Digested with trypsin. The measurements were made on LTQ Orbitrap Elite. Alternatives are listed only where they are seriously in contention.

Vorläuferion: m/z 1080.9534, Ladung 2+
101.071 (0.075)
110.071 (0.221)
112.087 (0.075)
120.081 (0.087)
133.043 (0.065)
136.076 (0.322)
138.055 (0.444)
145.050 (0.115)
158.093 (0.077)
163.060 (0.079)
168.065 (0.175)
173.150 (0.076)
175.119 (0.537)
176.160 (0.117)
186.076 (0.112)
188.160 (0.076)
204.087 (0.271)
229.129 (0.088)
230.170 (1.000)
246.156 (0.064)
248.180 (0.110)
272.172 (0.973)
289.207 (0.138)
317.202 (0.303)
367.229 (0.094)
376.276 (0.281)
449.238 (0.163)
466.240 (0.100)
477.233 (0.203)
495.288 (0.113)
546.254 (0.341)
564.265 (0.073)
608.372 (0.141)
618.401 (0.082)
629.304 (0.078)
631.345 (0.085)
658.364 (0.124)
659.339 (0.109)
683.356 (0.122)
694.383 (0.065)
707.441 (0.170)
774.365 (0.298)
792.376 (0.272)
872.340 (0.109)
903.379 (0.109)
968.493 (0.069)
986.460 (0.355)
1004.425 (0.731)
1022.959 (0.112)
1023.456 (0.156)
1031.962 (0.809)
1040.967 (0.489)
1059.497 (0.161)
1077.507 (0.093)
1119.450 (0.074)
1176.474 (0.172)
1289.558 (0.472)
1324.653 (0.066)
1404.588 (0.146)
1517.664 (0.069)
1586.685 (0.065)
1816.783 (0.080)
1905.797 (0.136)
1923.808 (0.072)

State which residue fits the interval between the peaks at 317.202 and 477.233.
With a residue mass of 160.031, cysteine (C) with carbamidomethylation matches the gap of 160.031.

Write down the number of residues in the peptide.
The peptide has 17 residues.

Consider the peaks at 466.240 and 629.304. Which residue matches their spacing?
Observed difference: 163.064. Matching residue: tyrosine (Y). Residue mass: 163.063.

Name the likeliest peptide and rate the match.
* [TMT6plex]-SC[Carbamidomethyl]S[Phospho]LDLGDTGGC[Carbamidomethyl]YGYAR [0.99]

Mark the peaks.
112.087 immonium R-17, 133.043 immonium C(cam), 136.076 immonium Y, 158.093 y1-17, 175.119 y1, 229.129 y2-17, 230.170 intact tag, 246.156 y2, 289.207 a1, 317.202 b1, 449.238 a2, 466.240 y4, 477.233 b2, 546.254 b3-98, 629.304 y5, 659.339 b4-98, 774.365 b5-98, 872.340 b5, 903.379 y8, 1004.425 y9, 1031.962 precursor-98^2, 1059.497 b8-98, 1119.450 y10, 1176.474 y11, 1289.558 y12, 1404.588 y13, 1517.664 y14, 1586.685 y15-98

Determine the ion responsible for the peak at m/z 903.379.
At m/z 903.379 the ion is y8, which denotes the last 8 residues (GGCYGYAR), charge 1+.

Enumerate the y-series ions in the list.
y1, y2, y4, y5, y8, y9, y10, y11, y12, y13 and y14.